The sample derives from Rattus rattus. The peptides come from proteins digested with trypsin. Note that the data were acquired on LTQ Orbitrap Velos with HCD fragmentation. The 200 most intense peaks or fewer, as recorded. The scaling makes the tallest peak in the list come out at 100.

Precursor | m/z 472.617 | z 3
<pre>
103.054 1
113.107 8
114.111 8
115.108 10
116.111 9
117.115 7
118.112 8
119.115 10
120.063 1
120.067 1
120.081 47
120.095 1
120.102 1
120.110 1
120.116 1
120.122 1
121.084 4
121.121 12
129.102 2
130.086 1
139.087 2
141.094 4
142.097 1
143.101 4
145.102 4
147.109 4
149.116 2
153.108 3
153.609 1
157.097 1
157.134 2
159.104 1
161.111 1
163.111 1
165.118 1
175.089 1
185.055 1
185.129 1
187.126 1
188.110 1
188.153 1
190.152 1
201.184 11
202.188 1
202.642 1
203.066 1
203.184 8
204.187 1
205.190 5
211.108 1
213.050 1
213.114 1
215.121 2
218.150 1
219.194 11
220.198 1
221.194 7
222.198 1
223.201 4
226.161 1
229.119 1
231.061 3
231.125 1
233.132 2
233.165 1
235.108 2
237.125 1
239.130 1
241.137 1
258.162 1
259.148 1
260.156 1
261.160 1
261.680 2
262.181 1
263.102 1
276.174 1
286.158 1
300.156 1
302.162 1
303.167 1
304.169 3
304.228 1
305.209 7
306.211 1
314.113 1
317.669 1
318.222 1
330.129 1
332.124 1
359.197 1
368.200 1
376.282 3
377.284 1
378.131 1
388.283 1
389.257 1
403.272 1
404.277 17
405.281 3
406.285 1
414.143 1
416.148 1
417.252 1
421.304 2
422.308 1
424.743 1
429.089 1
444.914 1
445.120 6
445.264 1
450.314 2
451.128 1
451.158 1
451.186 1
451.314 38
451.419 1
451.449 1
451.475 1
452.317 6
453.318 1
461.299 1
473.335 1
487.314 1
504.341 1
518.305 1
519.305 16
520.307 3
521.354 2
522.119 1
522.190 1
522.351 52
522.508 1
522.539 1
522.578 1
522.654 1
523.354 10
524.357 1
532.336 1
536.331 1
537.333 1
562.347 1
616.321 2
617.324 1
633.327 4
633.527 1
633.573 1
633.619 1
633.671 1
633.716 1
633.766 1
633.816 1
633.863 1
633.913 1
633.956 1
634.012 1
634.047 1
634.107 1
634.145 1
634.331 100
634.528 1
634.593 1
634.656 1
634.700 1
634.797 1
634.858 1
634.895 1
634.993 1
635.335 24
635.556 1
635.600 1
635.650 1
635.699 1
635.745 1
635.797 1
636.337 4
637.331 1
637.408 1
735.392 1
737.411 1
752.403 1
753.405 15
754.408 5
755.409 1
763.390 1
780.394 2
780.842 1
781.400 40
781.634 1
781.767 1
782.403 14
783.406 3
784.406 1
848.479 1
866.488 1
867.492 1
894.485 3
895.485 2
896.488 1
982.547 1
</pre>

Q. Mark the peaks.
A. y1 +K(itraq8) = 451.314, y1++ = 226.161, y2 +A = 522.351, y2++ = 261.680, y3++ +L = 318.222, b1 +(itraq8)-V = 404.277, b2 +D = 519.305, b3 +D = 634.331, b4 +F = 781.400, b5 +L = 894.485, y2-H2O = 504.341, b3-H2O = 616.321, b4-H2O = 763.390, a1 = 376.282, a4 = 753.405, a5 = 866.488, int. LA-CO = 157.134, int. LA = 185.129, int. DD-CO = 203.066, int. DD = 231.061, int. FL-CO = 233.165, int. DF-CO = 235.108, int. FL = 261.160, int. DF = 263.102, int. DDF = 378.131, whole tag = 305.209, reporter = 113.107, reporter = 114.111, reporter = 115.108, reporter = 116.111, reporter = 117.115, reporter = 118.112, reporter = 119.115, reporter = 120.102, reporter = 120.110, reporter = 120.116, reporter = 120.122, reporter = 121.121, y2++ M+1 = 262.181, whole tag M+1 = 306.211, a1 M+1 = 377.284, b1 M+1 = 405.281, b1 M+2 = 406.285, b2 M+1 = 520.307, b3-H2O M+1 = 617.324, a4 M+1 = 754.408, a4 M+2 = 755.409, b4 M+1 = 782.403, b4 M+2 = 783.406, b4 M+3 = 784.406, a5 M+1 = 867.492, b5 M+1 = 895.485, b5 M+2 = 896.488

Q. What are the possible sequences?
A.
* (itraq8)-VDDFLAK(itraq8) | 0.99

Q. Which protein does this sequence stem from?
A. 6-phosphogluconate dehydrogenase, decarboxylating (Pgd, P85968, Rattus norvegicus), residues 39 to 45; it is shared, with other genes numbering 2.